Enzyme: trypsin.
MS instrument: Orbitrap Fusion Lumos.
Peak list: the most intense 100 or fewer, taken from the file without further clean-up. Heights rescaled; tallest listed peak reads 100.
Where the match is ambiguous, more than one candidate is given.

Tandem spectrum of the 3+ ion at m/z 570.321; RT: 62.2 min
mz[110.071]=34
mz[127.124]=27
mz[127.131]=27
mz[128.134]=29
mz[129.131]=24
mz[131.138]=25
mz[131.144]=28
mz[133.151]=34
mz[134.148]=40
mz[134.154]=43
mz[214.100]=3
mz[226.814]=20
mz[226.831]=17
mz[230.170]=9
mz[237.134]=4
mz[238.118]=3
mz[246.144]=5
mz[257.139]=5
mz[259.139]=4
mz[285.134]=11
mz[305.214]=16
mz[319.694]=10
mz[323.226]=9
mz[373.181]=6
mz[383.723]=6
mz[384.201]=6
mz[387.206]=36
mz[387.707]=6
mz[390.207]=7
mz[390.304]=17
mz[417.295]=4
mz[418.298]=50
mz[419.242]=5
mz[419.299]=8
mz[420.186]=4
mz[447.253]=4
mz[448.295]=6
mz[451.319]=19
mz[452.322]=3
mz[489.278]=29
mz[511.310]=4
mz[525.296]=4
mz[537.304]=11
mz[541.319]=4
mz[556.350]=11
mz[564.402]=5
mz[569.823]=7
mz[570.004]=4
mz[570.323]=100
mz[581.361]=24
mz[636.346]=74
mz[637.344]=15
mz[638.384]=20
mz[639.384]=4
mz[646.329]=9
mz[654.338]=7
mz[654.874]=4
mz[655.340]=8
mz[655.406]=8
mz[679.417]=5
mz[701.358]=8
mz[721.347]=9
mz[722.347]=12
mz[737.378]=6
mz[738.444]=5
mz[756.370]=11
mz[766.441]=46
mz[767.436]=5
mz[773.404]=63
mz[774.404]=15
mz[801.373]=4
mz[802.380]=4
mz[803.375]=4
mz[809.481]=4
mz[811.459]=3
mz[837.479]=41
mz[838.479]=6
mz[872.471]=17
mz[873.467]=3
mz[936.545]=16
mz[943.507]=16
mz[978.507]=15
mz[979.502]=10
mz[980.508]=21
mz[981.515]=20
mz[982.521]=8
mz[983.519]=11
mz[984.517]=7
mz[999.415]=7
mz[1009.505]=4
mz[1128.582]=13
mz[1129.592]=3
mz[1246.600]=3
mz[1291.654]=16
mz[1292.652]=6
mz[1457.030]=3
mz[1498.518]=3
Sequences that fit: {"[+304.2071]-IYGQAVHFVNTR": "firm"}
Mods: a TMTpro tag on the N-terminus; Molecular formula: C72[13C]7H122N20[15N]2O20; Backbone bonds with an ion: 9 of 11; Observed mass: 1707.941 Da; Stretches of unproven order: N10-R12
Fragment matches: imm(H) 110.071, reporter 127.124, reporter 127.131, reporter 128.134, reporter 129.131, reporter 131.138, reporter 131.144, reporter 133.151, reporter 134.148, reporter 134.154, int(VH) 237.134, int(HF-CO) 257.139, y2-NH3 259.139, int(HF) 285.134, intact tag 305.214, y3-NH3 373.181, int(VHF) 384.201, y6++ 387.206, y6++ M+1 387.707, y3 390.207, a1 390.304, b1 418.298, b1 M+1 419.299, int(YGQA) 420.186, y4 489.278, b7++ 537.304, precursor+++ 570.323, b2 581.361, y5 636.346, y5 M+1 637.344, b3 638.384, b3 M+1 639.384, y11++ 646.329, a4 738.444, y6-NH3 756.370, b4 766.441, y6 773.404, y6 M+1 774.404, a5 809.481, b5 837.479, b5 M+1 838.479, y7 872.471, y7 M+1 873.467, b6 936.545, y8 943.507, y10 1128.582, y10 M+1 1129.592, y11 1291.654, y11 M+1 1292.652